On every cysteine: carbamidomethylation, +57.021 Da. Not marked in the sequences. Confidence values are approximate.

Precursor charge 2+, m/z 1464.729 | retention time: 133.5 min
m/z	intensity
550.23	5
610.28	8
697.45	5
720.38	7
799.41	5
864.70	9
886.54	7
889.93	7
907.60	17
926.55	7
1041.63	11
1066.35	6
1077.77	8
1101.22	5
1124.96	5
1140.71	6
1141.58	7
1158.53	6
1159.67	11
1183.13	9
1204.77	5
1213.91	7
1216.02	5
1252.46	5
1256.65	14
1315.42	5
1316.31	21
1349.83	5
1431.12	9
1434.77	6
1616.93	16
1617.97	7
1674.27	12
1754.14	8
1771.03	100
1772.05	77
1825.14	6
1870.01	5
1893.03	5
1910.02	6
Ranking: {"TMQGFYAPYVPGWDTHGLPIEQALTK(+8.01)": "90%"}
Molecular formula: C130[13C]6H198N30[15N]2O38S | Theoretical neutral mass: 2927.4408 Da | Explained intensity: 60% | From protein: Isoleucine--tRNA ligase (ileS, A6QG93)
Identified fragments:
mz,ion
1771.03,y16
1772.05,y16+i
907.60,y8
1616.93,y14
1041.63,b9-H2O
1077.77,y10
1754.14,y16-NH3
1617.97,y14+i
1141.58,b10-NH3
1140.71,b10-H2O
1158.53,b10
799.41,b7
1870.01,y17
697.45,y6
1101.22,y20^2

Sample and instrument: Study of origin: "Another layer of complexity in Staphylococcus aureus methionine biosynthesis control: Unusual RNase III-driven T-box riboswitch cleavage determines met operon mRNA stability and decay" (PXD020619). Sample species: Staphylococcus aureus subsp. aureus str. Newman. Proteins were subjected to digestion with trypsin. Precursors were fragmented using CID. Fragment tolerance: 0.5 m/z.